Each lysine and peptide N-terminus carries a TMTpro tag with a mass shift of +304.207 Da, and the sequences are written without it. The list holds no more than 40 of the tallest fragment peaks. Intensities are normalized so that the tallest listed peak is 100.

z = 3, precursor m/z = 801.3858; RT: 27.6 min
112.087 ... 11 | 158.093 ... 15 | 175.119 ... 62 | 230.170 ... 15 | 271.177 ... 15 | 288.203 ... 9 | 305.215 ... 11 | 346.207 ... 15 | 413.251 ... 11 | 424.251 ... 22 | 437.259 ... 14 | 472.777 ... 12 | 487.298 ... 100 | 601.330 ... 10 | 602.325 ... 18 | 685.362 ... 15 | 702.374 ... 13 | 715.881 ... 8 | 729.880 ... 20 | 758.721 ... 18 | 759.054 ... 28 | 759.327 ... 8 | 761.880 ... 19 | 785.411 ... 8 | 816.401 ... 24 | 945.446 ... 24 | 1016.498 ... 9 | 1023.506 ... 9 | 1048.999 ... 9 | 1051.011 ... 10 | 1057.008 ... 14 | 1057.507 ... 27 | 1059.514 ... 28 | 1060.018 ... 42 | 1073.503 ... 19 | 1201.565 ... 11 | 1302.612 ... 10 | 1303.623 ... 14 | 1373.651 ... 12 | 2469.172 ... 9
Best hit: EREM[Oxidation]VATQQEM[Oxidation]MDAQLR
Confidence: low
Other possibilities: EREM[Oxidation]VATQQEMM[Oxidation]DAQLR, very low
The site of the modification is ambiguous.
Taxon: Homo sapiens
Precursor neutral mass: 2401.136 Da
Assignments, taking the likeliest candidate: 175.119 is y1, 288.203 is y2, 487.298 is y4, 602.325 is y5, 761.880 is b10++, 158.093 is y1-NH3, 271.177 is y2-NH3, 816.401 is y7-CH4SO, 945.446 is y8-CH4SO, 1073.503 is y9-CH4SO, 1201.565 is y10-CH4SO, 1302.612 is y11-CH4SO, 1373.651 is y12-CH4SO, 702.374 is b3-NH3, 112.087 is R-NH3 immonium, 305.215 is whole tag, 1303.623 is y11-CH4SO isotope

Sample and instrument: This one is from Homo sapiens. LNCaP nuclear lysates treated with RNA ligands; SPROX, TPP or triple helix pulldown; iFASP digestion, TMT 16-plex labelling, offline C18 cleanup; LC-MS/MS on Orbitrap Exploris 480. Digestion was done with trypsin. Instrument: Orbitrap Exploris 480, HCD.